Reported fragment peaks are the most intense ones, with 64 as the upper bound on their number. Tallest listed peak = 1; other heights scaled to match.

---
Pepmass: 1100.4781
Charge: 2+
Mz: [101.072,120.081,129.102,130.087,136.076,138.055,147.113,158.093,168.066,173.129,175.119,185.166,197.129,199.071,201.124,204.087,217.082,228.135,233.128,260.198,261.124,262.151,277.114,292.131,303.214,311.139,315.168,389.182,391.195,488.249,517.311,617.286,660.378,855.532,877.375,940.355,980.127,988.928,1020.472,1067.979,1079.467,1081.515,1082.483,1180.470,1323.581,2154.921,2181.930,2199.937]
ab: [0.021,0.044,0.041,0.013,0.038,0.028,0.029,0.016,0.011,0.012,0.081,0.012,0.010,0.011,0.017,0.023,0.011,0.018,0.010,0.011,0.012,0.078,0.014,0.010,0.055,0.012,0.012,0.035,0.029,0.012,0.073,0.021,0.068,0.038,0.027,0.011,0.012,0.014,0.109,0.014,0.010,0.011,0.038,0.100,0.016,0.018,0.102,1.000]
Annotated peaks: 175.119 [y1] | 262.151 [y2] | 391.195 [y3] | 617.286 [y5] | 1020.472 [y9] | 1323.581 [y12] | 311.139 [b2] | 877.375 [b7] | 1180.470 [b10] | 158.093 [y1-NH3] | 2199.937 [p] | 101.072 [immonium Q] | 120.081 [immonium F] | 136.076 [immonium Y]
Rank 1: FYQTSVESTDFANAPEESR with a sodium ion in place of a proton (+21.982 Da) (unlocalised)
Probability: 0.40
Other possibilities: another sequence or form - 0.60

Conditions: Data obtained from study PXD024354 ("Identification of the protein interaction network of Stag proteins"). Sample organism: Homo sapiens. Sample conditions: strain: HCT116 RAD21-mAID-mClover OsTIR1; material: chromatin-bound protein immunoprecipitate. enzyme=trypsin. What were the spectra measured on? Q Exactive. Processing: isotope clusters collapsed and converted to charge 1; other peaks left as measured.